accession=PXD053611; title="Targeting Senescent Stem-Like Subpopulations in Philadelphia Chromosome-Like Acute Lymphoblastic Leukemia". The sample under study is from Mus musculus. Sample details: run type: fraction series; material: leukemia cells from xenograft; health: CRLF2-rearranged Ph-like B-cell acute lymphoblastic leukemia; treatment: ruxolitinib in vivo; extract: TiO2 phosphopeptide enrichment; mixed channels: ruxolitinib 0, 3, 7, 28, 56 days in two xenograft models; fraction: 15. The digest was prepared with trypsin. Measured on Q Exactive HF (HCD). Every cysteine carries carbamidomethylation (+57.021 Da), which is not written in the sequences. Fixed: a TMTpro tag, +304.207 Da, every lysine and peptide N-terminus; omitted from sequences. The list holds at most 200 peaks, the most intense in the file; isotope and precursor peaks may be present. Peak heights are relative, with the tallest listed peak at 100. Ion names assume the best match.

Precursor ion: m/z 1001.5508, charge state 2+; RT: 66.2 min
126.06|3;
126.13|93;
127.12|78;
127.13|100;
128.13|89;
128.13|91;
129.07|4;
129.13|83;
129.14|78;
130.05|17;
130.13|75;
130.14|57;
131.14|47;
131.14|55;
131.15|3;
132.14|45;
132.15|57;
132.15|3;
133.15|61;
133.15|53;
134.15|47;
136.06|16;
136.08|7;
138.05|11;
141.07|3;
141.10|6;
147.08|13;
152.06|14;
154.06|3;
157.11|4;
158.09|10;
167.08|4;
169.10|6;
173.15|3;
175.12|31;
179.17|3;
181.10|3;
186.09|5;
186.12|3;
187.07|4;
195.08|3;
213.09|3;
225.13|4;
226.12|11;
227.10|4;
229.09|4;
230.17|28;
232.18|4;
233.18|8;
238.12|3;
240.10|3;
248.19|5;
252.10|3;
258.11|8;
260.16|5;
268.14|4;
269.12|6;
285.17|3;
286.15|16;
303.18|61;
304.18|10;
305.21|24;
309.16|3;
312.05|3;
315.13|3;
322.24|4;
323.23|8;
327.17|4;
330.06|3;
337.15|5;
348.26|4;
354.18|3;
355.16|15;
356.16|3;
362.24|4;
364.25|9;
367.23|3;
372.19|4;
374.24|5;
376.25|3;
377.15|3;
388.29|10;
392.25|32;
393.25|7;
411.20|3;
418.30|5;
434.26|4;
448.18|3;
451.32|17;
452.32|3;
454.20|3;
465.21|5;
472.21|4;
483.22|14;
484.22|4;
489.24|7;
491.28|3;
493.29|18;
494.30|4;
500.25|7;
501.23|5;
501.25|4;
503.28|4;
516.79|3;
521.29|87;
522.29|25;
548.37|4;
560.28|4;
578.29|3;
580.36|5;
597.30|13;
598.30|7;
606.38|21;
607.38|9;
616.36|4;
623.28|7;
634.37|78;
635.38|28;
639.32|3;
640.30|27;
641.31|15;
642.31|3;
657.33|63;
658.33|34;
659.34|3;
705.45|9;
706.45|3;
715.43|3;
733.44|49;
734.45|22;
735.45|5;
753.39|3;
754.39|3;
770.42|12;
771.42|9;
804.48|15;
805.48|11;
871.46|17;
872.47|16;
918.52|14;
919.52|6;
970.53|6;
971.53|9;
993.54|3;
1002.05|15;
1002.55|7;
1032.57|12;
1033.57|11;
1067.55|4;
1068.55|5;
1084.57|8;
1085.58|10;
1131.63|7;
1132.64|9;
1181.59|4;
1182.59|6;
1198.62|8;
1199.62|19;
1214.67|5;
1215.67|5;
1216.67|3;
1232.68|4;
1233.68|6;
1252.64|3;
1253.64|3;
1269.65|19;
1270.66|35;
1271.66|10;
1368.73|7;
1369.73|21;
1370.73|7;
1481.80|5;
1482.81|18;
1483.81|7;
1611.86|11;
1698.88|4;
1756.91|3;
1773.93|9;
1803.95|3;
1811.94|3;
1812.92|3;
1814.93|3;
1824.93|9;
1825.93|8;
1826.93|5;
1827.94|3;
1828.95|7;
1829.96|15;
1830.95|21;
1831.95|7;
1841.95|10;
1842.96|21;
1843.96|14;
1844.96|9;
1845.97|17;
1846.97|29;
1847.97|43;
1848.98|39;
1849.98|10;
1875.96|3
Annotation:
175.12  y1 +R
303.18  y2 +Q
489.24  y4 +GE
560.28  y5 +A
657.33  y6 +P
770.42  y7 +L
871.46  y8 +T
970.53  y9 +V
1084.57  y10 +N
1198.62  y11 +N
1269.65  y12 +A
1368.73  y13 +V
1481.80  y14 +L
392.25  b1 +S
521.29  b2 +E
634.37  b3 +L
733.44  b4 +V
804.48  b5 +A
918.52  b6 +N
1032.57  b7 +N
1131.63  b8 +V
1232.68  b9 +T
157.11  y1-H2O
158.09  y1-NH3
285.17  y2-H2O
286.15  y2-NH3
472.21  y4-NH3
639.32  y6-H2O
640.30  y6-NH3
753.39  y7-NH3
1067.55  y10-NH3
1181.59  y11-NH3
1252.64  y12-NH3
503.28  b2-H2O
616.36  b3-H2O
715.43  b4-H2O
1214.67  b9-H2O
364.25  a1
493.29  a2
606.38  a3
705.45  a4
129.07  internal AG
141.10  internal PA-CO
169.10  internal PA
186.09  internal AN
187.07  internal GE
226.12  internal PAG
229.09  internal NN
240.10  internal EQ-H2O
258.11  internal EQ
315.13  internal GEQ
355.16  internal PAGE
483.22  internal PAGEQ
305.21  whole tag
126.13  tag reporter
127.12  tag reporter
127.13  tag reporter
128.13  tag reporter
128.13  tag reporter
129.13  tag reporter
129.14  tag reporter
130.13  tag reporter
130.14  tag reporter
131.14  tag reporter
131.14  tag reporter
131.15  tag reporter
132.14  tag reporter
132.15  tag reporter
132.15  tag reporter
133.15  tag reporter
133.15  tag reporter
134.15  tag reporter
304.18  y2+i
356.16  internal PAGE+i
393.25  b1+i
484.22  internal PAGEQ+i
494.30  a2+i
522.29  b2+i
607.38  a3+i
635.38  b3+i
641.31  y6-NH3+i
642.31  y6-NH3+2i
658.33  y6+i
659.34  y6+2i
706.45  a4+i
734.45  b4+i
735.45  b4+2i
754.39  y7-NH3+i
771.42  y7+i
805.48  b5+i
872.47  y8+i
919.52  b6+i
1033.57  b7+i
1068.55  y10-NH3+i
1085.58  y10+i
1132.64  b8+i
1215.67  b9-H2O+i
1216.67  b9-H2O+2i
1253.64  y12-NH3+i
Possible identities:
- SELVANNVTLPAGEQR (prob. 99%)
Formula: C79[13C]7H145N23[15N]2O29 | Matched intensity: 73% | Bonds covered: 14 of 15 | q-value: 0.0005 | Neutral mass: 2001.087 Da